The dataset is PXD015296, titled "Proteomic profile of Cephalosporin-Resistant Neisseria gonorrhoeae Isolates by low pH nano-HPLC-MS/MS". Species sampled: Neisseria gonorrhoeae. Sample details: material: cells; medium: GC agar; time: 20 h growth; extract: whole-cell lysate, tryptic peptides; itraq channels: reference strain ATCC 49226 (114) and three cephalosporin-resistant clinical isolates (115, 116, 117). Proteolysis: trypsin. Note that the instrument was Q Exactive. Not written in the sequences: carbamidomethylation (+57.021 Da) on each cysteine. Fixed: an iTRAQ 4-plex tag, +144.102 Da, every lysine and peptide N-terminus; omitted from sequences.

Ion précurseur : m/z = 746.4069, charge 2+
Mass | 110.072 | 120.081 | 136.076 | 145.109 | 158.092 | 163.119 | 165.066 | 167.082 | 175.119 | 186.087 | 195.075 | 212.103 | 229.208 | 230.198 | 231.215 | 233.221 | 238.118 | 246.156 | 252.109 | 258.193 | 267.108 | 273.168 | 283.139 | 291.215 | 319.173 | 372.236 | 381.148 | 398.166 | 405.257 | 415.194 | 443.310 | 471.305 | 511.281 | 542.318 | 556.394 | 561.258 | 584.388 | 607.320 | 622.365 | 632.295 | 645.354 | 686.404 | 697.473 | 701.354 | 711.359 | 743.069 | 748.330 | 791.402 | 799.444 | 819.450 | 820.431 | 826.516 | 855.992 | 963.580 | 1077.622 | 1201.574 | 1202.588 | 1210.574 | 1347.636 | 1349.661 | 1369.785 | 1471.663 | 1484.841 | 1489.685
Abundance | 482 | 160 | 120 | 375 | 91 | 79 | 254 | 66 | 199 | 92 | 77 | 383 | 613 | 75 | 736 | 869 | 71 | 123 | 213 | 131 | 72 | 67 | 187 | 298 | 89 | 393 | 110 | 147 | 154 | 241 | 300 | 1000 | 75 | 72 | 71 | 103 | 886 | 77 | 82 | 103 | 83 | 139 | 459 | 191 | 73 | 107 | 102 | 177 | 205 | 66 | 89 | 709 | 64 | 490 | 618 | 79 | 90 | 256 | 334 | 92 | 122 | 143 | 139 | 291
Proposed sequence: LNVLLEHNPNAN (99%)
Elemental formula: C62[13C]3H106N19[15N]O20
Mass error: +2.0 ppm
Backbone bonds with an ion: 8 of 11
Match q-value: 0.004
Residues whose order the peaks leave open: P9-N12
Ions assigned: 110.072 Imm-H | 145.109 cleaved tag | 186.087 y2-H2O | 230.198 a1 | 258.193 b1 | 283.139 internal PNA | 372.236 b2 | 415.194 y4 | 443.310 a3 | 471.305 b3 | 556.394 a4 | 584.388 b4 | 697.473 b5 | 826.516 b6 | 963.580 b7 | 1077.622 b8